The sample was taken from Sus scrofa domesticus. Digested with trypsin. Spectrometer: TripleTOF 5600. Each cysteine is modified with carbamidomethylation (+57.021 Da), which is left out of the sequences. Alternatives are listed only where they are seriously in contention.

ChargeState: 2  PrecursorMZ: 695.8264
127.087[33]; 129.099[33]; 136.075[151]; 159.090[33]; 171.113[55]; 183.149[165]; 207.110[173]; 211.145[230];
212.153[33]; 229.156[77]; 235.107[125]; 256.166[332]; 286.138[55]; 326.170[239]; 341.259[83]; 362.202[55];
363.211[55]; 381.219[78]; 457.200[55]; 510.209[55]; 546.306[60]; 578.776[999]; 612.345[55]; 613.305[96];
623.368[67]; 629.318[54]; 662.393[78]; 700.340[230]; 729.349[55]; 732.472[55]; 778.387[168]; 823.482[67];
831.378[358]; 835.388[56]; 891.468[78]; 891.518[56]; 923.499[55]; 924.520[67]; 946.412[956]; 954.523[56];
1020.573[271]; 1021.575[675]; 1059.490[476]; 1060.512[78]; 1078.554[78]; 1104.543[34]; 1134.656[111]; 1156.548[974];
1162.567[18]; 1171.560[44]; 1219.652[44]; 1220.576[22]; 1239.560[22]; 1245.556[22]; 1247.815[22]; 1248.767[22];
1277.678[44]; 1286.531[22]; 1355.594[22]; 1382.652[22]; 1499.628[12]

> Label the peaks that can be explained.
y9^2+ (578.776); y9 (1156.548); y7 (946.412); y8 (1059.490); y6 (831.378); int PLD (326.170); y5 (700.340); int PL (211.145); a2 (207.110); int PL-CO (183.149); imm(Y) (136.075); b2 (235.107); y4 (613.305)

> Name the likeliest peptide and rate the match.
  AYPLDMSQYFR, probability 0.99

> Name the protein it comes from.
Carnitine O-palmitoyltransferase 2, mitochondrial (A0A8D1I9E8), residues 209 to 219; it is shared, with other genes numbering 13.

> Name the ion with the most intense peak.
m/z 578.776 is assigned as y9^2+, that is, the last 9 residues (PLDMSQYFR), charge 2+.

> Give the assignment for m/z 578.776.
The signal at m/z 578.776 is annotated y9^2+: the last 9 residues (PLDMSQYFR), charge 2+.

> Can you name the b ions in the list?
b2.